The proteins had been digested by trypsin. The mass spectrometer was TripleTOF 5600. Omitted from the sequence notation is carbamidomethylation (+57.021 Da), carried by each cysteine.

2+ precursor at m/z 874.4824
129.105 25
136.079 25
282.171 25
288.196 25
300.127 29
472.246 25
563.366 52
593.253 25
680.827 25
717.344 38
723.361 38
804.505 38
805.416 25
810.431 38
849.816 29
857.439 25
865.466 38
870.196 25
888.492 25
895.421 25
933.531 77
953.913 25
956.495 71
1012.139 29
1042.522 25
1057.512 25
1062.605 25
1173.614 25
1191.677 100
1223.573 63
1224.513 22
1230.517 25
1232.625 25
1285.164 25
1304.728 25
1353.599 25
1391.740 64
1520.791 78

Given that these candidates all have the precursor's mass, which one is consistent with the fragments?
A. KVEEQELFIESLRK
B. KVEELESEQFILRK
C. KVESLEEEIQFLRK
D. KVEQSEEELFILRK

C, KVESLEEEIQFLRK.

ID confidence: 0.99
Peak labels:
y4 563.366
y6 804.505
y13^2+ 810.431
prec-18^2+ 865.466
y8 1062.605
y9-18 1173.614
y10 1304.728
y11 1391.740
y12 1520.791